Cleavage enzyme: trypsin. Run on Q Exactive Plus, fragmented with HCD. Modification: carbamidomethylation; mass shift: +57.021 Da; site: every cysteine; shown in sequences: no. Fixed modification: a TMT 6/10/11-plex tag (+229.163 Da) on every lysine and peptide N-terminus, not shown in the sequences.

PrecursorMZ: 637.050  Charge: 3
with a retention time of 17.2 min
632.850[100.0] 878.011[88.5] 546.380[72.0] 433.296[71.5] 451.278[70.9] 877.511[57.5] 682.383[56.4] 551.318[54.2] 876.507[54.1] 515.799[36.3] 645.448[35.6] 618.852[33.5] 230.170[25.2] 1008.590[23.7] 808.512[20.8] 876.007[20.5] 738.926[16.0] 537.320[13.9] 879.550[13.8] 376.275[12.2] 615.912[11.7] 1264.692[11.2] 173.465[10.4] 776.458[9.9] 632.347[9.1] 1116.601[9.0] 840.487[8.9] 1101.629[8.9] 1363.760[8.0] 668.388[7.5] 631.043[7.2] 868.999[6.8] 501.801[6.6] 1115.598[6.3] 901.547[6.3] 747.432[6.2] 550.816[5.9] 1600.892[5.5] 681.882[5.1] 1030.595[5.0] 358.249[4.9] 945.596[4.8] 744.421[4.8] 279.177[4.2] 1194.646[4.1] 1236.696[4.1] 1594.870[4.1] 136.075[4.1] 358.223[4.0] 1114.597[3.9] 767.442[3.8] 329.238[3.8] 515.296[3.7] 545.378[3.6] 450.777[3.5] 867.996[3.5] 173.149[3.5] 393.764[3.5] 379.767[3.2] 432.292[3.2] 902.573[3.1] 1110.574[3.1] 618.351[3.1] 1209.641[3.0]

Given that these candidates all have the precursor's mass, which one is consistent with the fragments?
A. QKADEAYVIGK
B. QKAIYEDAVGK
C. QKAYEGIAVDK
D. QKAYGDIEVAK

A
The number of matched b and y ions is 23 for A, 9 for B, 7 for C and 10 for D.

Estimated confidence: 0.99
Identified fragments: y(1) 376.275; y(2) 433.296; y(3) 546.380; y(4) 645.448; y(5) 808.512; y(6) 879.550; y(7) 1008.590; y(9) 1194.646; y(10)++ 776.458; b(2)++ 358.249; b(3)++ 393.764; b(4) 901.547; b(4)++ 451.278; b(5) 1030.595; b(5)++ 515.799; b(6) 1101.629; b(6)++ 551.318; b(7) 1264.692; b(7)++ 632.850; b(8) 1363.760; b(8)++ 682.383; b(9)++ 738.926; b(10)++ 767.442; a(7) 1236.696; prec-H2O+++ 631.043; imm(Y) 136.075; intact tag 230.170